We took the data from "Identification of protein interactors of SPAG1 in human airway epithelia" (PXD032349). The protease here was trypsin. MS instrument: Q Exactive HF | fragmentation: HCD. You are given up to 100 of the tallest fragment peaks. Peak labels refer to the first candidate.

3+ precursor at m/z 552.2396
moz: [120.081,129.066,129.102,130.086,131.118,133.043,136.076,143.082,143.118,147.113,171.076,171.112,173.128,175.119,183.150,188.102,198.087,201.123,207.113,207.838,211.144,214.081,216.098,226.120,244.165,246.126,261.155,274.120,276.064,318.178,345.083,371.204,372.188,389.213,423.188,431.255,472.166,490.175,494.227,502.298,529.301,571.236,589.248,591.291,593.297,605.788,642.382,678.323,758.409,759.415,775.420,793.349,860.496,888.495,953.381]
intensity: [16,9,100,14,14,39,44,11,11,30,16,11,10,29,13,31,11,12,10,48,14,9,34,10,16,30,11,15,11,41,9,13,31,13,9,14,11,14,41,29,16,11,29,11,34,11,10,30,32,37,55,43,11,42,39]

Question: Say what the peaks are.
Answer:
147.11,y1 +K
261.16,y2 +N
318.18,y3 +G
591.29,y5 +C[+57.0215]I
678.32,y6 +S
793.35,y7 +D
953.38,y8 +C[+57.0215]
490.18,b5
589.25,b6 +V
129.10,y1-H2O
130.09,y1-NH3
214.08,b3-H2O
472.17,b5-H2O
571.24,b6-H2O
133.04,immonium C(cam)

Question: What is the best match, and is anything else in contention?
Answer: SGSEEVLC[+57.0215]DSC[+57.0215]IGNK
Chance of being right: 0.99

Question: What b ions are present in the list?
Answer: b5 and b6.

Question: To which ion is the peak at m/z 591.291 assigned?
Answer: Peak m/z 591.291 -> y5: the last 5 residues (CIGNK), charge 1+.